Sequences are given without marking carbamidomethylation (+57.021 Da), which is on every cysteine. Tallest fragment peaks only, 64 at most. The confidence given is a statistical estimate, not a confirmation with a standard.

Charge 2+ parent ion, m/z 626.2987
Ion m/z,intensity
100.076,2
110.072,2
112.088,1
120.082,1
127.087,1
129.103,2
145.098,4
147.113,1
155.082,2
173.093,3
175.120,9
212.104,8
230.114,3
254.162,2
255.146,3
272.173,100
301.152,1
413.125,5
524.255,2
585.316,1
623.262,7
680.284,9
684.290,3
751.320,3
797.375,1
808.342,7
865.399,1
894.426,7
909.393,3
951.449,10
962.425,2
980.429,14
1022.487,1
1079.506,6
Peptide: ATGAGPLCHDPR - 0.99
Modifications: only the fixed ones
Formula: C51H82N18O17S
Theoretical neutral mass: 1250.5826 Da
Explained intensity: 87%
Protein match: Acyl-CoA dehydrogenase, middle domain (SRIMR7_00525, A0ABY3YSB8)
Protein's organism: Streptomyces rimosus
Observed mass: 1250.583 Da
Residues whose order the peaks leave open: A1-T2
Interpreted peaks: y1 at 175.12, y2 at 272.17, y4 at 524.26, y5 at 684.29, y6 at 797.38, y7 at 894.43, y8 at 951.45, y9 at 1022.49, y10 at 1079.51, b2 at 173.09, b3 at 230.11, b4 at 301.15, b9 at 865.40, b10 at 980.43, y2-H2O at 254.16, y2-NH3 at 255.15, b2-H2O at 155.08, b3-H2O at 212.10, b10-H2O at 962.43, a2 at 145.10, internal CHD at 413.13, internal PLCHD at 623.26, Imm-H at 110.07, Imm-R-NH3 at 112.09

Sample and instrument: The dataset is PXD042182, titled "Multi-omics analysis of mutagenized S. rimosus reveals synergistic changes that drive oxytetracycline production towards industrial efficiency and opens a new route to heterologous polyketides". Source species: Streptomyces rimosus subsp. rimosus. Conditions of this sample: material: cells. The protease here was trypsin. The instrument was Q Exactive HF. Fragment peaks have been charge-reduced to 1+ wherever their charge could be determined.